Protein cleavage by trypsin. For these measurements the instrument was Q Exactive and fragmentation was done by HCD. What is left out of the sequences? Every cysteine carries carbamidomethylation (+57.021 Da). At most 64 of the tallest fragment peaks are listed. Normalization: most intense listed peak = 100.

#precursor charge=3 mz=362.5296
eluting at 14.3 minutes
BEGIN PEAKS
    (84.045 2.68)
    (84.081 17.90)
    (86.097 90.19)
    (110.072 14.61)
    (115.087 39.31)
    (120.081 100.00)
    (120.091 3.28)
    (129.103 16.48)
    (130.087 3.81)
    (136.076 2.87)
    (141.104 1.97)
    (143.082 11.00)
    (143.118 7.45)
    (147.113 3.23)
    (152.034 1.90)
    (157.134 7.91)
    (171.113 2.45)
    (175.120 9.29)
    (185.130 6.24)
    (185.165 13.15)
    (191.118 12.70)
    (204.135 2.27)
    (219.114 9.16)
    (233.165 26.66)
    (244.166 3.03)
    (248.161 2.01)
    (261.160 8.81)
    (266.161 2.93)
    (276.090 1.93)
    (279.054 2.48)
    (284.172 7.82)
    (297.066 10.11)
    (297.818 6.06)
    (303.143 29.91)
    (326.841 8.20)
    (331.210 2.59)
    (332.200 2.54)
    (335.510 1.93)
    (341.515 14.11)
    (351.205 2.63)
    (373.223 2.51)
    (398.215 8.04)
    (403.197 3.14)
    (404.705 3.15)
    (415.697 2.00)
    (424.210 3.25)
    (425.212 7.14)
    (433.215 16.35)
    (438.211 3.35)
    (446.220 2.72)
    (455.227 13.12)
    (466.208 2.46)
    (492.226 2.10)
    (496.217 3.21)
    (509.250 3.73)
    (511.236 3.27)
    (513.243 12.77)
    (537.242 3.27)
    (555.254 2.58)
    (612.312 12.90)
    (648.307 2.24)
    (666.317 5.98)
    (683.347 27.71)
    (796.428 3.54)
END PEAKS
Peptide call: AAFLAVDNHK
Est. probability: 0.99
Lower-ranked matches: nothing close
Mods: none
Precursor error: +0.4 ppm
Cleavages seen: 8 of 9
Neutral mass: 1084.567 Da
Order not shown by the fragments: none
Marked peaks:
- imm(K-NH3), 84.081
- imm(L/I), 86.097
- imm(H), 110.072
- a2, 115.087
- imm(F), 120.081
- y1-H2O, 129.103
- y1-NH3, 130.087
- b2, 143.082
- internal AV-CO, 143.118
- y1, 147.113
- internal LA-CO, 157.134
- internal AV, 171.113
- internal LA, 185.130
- internal AF-CO, 191.118
- internal AF, 219.114
- internal FL-CO, 233.165
- internal FL, 261.160
- y2-H2O, 266.161
- y2, 284.172
- internal AFL, 332.200
- y3, 398.215
- internal VDNH, 466.208
- y4-NH3, 496.217
- y4, 513.243
- y5, 612.312
- y6-NH3, 666.317
- y6, 683.347
- y7, 796.428